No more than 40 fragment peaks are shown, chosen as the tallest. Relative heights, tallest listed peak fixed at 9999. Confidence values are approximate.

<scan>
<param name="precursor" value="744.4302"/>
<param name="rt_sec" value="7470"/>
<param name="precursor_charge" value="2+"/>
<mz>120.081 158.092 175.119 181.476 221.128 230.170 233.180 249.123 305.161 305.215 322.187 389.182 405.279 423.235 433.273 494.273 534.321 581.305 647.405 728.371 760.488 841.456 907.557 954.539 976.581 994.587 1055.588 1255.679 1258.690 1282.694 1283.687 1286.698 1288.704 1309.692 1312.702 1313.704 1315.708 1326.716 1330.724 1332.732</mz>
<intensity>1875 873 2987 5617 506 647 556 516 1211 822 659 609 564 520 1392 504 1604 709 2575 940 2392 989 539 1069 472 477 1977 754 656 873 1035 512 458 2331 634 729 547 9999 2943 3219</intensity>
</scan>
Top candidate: (tmtpro)-QTLLFSATFR
Confidence in the match: very high
Mods: a TMTpro tag on the N-terminus; Chemical formula: C63[13C]7H111N15[15N]2O18; Mass error: -0.7 ppm; Intensity explained: 45%; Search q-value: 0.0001; Measured neutral mass: 1486.846 Da; Order not shown by the fragments: none
Ions assigned:
175.119	y1+
647.405	b3+
760.488	b4+
1055.588	y9+
120.081	imm F
534.321	b2+
433.273	b1+
305.161	y2-NH3+
954.539	y8+
841.456	y7+
728.371	y6+
158.092	y1-NH3+
305.215	intact tag
581.305	y5+
322.187	y2+
405.279	a1+
907.557	b5+
423.235	y3+
249.123	internal TF
221.128	internal TF-CO
494.273	y4+
994.587	b6+
976.581	b6-H2O+

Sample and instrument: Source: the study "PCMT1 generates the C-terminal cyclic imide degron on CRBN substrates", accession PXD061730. Species in the dataset: Homo sapiens and Mus musculus. Conditions of this sample: run type: fraction series; material: hippocampus; tmt channels: wild type and Crbn knockout mice (4 each); fraction: 14. Cleavage enzyme: trypsin. The instrument in this experiment was Orbitrap Eclipse; ions were fragmented by HCD.